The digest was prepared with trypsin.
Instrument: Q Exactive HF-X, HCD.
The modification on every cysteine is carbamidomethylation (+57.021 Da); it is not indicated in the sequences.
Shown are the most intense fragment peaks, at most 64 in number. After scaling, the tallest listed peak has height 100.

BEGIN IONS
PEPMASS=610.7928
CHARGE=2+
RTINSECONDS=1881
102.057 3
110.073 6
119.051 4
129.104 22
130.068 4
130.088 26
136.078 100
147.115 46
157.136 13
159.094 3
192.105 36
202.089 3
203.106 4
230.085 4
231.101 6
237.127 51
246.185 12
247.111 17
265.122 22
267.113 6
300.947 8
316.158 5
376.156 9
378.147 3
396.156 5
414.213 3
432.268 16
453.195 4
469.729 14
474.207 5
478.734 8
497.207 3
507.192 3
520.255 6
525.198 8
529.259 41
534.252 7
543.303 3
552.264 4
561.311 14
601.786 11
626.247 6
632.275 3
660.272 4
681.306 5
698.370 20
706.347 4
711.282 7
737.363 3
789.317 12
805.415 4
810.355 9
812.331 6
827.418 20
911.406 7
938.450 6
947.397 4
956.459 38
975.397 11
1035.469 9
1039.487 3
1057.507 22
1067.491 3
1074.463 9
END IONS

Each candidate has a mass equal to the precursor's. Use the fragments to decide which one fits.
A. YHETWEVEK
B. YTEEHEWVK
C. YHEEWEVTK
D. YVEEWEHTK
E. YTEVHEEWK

B, that is, YTEEHEWVK. Matched fragment ions of the b and y series: 4 for A, 16 for B, 4 for C, 4 for D and 9 for E.

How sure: very strong, 99%
Annotation:
- Imm-E, 102.057
- Imm-H, 110.073
- y1-H2O+, 129.104
- y1-NH3+, 130.088
- Imm-Y, 136.078
- y1+, 147.115
- Imm-W, 159.094
- internal TE-CO, 203.106
- internal TE, 231.101
- a2+, 237.127
- y2+, 246.185
- b2-H2O+, 247.111
- b2+, 265.122
- internal EH, 267.113
- b3-H2O+, 376.156
- internal EEH-H2O, 378.147
- internal EEH, 396.156
- y6++, 414.213
- y3+, 432.268
- internal HEW, 453.195
- y7-H2O++, 469.729
- y7++, 478.734
- internal TEEH, 497.207
- y8-H2O++, 520.255
- internal EEHE, 525.198
- y8++, 529.259
- y4-H2O+, 543.303
- internal HEWV, 552.264
- y4+, 561.311
- precursor-H2O++, 601.786
- a5+, 632.275
- b5+, 660.272
- y5+, 698.370
- b6+, 789.317
- y6+, 827.418
- y7-H2O+, 938.450
- a7+, 947.397
- y7+, 956.459
- b7+, 975.397
- y8+, 1057.507
- b8+, 1074.463